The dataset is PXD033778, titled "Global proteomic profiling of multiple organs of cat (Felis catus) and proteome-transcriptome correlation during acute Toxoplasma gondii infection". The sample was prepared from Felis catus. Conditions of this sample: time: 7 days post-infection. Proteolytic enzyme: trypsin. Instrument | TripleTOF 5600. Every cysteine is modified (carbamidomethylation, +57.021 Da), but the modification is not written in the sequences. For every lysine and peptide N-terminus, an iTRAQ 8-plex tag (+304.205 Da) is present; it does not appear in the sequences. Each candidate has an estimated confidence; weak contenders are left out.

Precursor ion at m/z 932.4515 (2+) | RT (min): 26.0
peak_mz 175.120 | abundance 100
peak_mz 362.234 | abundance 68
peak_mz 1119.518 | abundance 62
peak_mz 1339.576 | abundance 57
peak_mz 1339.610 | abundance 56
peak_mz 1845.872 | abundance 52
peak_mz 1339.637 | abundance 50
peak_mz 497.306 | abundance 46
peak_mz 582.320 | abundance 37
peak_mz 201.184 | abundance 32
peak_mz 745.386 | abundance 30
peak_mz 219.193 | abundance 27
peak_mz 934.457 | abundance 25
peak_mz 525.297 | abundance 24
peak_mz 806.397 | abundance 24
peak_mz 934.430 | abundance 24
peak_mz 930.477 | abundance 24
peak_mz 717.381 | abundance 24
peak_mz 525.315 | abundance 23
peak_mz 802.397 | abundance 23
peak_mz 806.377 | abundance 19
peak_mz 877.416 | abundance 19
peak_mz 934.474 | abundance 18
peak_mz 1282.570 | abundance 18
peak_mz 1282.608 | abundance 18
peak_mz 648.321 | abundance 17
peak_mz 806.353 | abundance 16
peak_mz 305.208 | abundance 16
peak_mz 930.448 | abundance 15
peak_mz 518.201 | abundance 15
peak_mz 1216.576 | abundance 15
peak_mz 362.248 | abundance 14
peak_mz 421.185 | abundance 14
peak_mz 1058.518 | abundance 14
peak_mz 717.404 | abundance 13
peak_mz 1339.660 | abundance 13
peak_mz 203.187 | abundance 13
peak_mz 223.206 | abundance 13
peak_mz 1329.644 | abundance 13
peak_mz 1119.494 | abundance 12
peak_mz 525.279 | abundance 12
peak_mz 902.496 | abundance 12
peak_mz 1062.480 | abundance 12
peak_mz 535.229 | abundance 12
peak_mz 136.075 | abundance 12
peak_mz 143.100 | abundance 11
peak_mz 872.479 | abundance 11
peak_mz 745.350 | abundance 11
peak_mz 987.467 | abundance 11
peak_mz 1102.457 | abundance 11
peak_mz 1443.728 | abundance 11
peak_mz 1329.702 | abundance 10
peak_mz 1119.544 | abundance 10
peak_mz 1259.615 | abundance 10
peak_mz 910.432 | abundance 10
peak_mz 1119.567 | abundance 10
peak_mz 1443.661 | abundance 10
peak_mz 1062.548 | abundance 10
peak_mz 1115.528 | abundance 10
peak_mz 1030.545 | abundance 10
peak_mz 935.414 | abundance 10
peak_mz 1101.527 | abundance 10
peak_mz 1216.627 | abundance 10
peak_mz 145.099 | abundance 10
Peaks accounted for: 175.120 y1 +R, 421.185 y3 +MD, 535.229 y4 +N, 648.321 y5 +L, 806.377 y7 +GT, 877.416 y8 +A, 934.430 y9 +G, 1062.480 y10 +Q, 1119.518 y11 +G, 1282.570 y12 +Y, 1339.610 y13 +G, 362.234 b1 +G, 525.297 b2 +Y, 582.320 b3 +G, 745.386 b4 +Y, 802.397 b5 +G, 930.448 b6 +Q, 987.467 b7 +G, 1058.518 b8 +A, 1115.528 b9 +G, 1216.576 b10 +T, 1443.728 b12 +LN, 518.201 y4-NH3, 1101.527 y11-H2O, 497.306 a2, 717.381 a4, 136.075 Imm-Y
Call: GYGYGQGAGTLNMDR
Assignment confidence: 99%
Modified residues: only the fixed ones | Chemical formula: C72[13C]7H122N23[15N]O26S | Theoretical neutral mass: 1862.8888 Da | Precursor mass error: -0.2 ppm | Share of listed intensity explained: 52% | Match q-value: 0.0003 | Species: Felis catus | Observed mass: 1862.888 Da | Order not shown by the fragments: M13-D14